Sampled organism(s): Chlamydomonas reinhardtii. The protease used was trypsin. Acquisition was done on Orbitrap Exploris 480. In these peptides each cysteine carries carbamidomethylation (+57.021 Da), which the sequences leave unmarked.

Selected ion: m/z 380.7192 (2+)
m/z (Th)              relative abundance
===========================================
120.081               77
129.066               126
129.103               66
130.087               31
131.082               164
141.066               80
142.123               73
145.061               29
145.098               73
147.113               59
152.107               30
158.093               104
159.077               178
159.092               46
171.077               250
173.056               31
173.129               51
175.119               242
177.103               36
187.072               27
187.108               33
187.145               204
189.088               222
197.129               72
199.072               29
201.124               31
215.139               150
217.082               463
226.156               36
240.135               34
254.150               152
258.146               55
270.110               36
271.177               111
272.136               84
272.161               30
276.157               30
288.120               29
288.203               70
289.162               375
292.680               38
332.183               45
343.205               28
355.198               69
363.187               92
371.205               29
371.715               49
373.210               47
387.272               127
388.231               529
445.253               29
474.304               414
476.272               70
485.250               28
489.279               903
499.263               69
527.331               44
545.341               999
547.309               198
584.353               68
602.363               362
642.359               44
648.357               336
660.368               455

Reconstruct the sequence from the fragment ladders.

For the precursor at m/z 380.7192 in charge state 2+, the neutral mass is 759.424 Da.

y series, C-terminal residue first, counted from water plus a proton (19.018):
y1 175.119: +156.101 = R
y(n) 289.162: +114.043 = a mass that would fit N, or G + G
y(n) 388.231: +99.069 = V
y(n) 489.279: +101.048 = T
y(n) 602.363: +113.084 = L/I
The gap from the last y ion to the whole peptide (MH+) is 158.07, which corresponds to a gap, perhaps A + S, or G + T

The b ladder begins at 1.007 (a proton) and is read from the N-terminus:
b2 159.077: +158.070 = a gap, perhaps A + S, or G + T
b3 272.161: +113.084 = L/I
b4 373.210: +101.049 = T

Putting the steps together: [gap 158.070]LTV[gap 114.043]R. This is not a full sequence. Mass does not tell L from I, so L stands for either.

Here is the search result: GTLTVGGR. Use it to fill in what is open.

The gap of 158.070 is GT, calculated 158.069.
The gap of 114.043 is GG, calculated 114.043.
Total: 759.424 Da calculated, 759.424 Da from the precursor.

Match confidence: confident, 99%
Assignments:
175.119 → y1
289.162 → y3
388.231 → y4
489.279 → y5
602.363 → y6
159.077 → b2
272.161 → b3
373.210 → b4
158.093 → y1-NH3
272.136 → y3-NH3
371.205 → y4-NH3
584.353 → y6-H2O
292.680 → y6-H2O++
343.205 → y7-H2O++
141.066 → b2-H2O
254.150 → b3-H2O
355.198 → b4-H2O
131.082 → a2
371.715 → precursor-H2O++
240.135 → internal TVG-H2O
258.146 → internal TVG